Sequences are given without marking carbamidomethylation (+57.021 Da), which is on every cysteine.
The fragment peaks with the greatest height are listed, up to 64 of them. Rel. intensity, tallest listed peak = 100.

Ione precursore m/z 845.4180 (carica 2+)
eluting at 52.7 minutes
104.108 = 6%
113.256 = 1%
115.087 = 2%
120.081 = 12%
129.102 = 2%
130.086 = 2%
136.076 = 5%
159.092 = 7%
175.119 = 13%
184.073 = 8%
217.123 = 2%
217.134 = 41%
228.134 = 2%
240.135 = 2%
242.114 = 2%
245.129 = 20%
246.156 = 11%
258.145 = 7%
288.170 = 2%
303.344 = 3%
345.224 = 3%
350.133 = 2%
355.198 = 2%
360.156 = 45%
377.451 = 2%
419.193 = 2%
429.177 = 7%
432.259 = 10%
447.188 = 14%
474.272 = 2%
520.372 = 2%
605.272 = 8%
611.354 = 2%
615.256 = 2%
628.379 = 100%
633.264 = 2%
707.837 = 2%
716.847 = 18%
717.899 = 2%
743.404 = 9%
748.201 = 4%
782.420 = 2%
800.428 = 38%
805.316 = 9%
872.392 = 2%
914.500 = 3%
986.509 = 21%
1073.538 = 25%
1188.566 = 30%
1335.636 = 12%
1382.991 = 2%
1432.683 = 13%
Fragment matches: 175.119 is y1 +R, 246.156 is y2 +A, 345.224 is y3 +V, 432.259 is y4 +S, 628.379 is y6 +PV, 743.404 is y7 +D, 800.428 is y8 +G, 986.509 is y9 +W, 1073.538 is y10 +S, 1188.566 is y11 +D, 1335.636 is y12 +F, 1432.683 is y13 +P, 716.847 is y13(2+), 258.145 is b3 +SGL, 355.198 is b4 +P, 611.354 is y6-NH3, 782.420 is y8-H2O, 707.837 is y13-H2O(2+), 240.135 is b3-H2O, 872.392 is b8-H2O, 217.134 is int(PF-CO), 245.129 is int(PF), 350.133 is int(FDS), 360.156 is int(PFD), 447.188 is int(PFDS), 633.264 is int(PFDSW), 120.081 is F immonium, 159.092 is W immonium
Leading candidate: SGLPFDSWGDPVSVAR
Match confidence: high
Alternative assignments: nothing close
Modified residues: none
Elemental formula: C76H112N20O24
Calculated monoisotopic mass: 1688.8158 Da
Precursor error: +3.3 ppm
Intensity explained: 85%
Cleavages seen: 12 of 15
Order not shown by the fragments: S1-L3, P11-V12

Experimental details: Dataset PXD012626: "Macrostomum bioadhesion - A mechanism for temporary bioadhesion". The sample material stems from Macrostomum lignano. Sample details: strain: DV1; material: tail tissue; extract: deglycosylated. The digestion used trypsin. Instrument and fragmentation method: Q Exactive, HCD.